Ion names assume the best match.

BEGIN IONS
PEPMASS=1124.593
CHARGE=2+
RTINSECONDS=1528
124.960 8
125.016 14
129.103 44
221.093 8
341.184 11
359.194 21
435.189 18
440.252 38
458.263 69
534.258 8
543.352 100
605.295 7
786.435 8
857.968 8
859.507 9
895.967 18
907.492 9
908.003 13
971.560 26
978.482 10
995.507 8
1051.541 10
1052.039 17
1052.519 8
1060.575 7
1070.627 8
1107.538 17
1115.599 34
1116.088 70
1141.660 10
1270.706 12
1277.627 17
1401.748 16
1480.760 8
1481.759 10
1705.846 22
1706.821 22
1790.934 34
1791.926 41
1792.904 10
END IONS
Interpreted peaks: 543.352 = y(5); 786.435 = y(7); 971.560 = y(9); 1070.627 = y(10); 1141.660 = y(11); 1270.706 = y(12); 1401.748 = y(13); 857.968 = y(16)^2; 907.492 = y(17)^2; 221.093 = b(2); 435.189 = b(4); 534.258 = b(5); 605.295 = b(6); 978.482 = b(9); 1277.627 = b(12); 1051.541 = b(20)^2; 129.103 = y(1)-H2O; 1116.088 = prec-NH3^2; 1052.039 = b(20)^2+i
Peptide call: GYVDVANKMEAVGKQDPSVIK - 0.99
Calculated mass: 2247.1569 Da; Share of listed intensity explained: 49%; Bonds covered: 12 of 20; Protein: DUF2193 domain-containing protein (MMP0961, Q6LYM9); Protein's organism: Methanococcus maripaludis; Observed mass: 2247.171 Da; Order not shown by the fragments: G1-Y2, V3-D4, N7-K8, G13-K14, Q15-D16, P17-I20

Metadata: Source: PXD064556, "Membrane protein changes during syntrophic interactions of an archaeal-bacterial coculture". The study's record names Nitratidesulfovibrio vulgaris str. Hildenborough and Methanococcus maripaludis S2. Cleaved with trypsin. Measured on Orbitrap Exploris 480 (HCD).